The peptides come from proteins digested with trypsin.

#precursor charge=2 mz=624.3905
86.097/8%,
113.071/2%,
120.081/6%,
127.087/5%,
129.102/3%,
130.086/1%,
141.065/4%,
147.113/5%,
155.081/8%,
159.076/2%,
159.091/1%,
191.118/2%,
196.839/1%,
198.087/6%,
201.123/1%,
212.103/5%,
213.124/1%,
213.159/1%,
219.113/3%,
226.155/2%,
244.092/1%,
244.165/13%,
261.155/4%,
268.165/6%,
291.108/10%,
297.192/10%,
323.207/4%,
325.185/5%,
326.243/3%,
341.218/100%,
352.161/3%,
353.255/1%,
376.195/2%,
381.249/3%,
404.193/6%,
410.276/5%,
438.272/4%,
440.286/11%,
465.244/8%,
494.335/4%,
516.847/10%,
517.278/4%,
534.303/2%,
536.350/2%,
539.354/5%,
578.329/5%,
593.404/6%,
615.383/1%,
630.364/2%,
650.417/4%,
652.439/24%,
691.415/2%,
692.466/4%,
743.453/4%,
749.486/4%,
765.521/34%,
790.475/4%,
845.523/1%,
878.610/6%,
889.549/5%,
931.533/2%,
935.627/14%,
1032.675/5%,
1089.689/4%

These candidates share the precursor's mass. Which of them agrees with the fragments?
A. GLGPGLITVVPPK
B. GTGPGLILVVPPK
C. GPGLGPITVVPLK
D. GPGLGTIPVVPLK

B, i.e. GTGPGLILVVPPK.

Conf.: very strong
Matched peaks:
86.10	immonium L/I
127.09	GP-CO internal
129.10	y1-H2O
130.09	y1-NH3
141.07	b2-H2O
147.11	y1
155.08	GP internal
159.08	b2
198.09	b3-H2O
212.10	GPG internal
213.16	LV internal
226.16	y2-H2O
244.17	y2
268.17	PGL internal
323.21	y3-H2O
325.19	GPGL internal
326.24	ILV internal
341.22	y3
352.16	b5-H2O
381.25	PGLI internal
440.29	y4
465.24	b6-H2O
494.34	PGLIL internal
516.85	y10^2
539.35	y5
578.33	b7-H2O
593.40	PGLILV internal
615.38	precursor-H2O^2
652.44	y6
691.42	b8-H2O
765.52	y7
790.48	b9-H2O
878.61	y8
889.55	b10-H2O
935.63	y9
1032.68	y10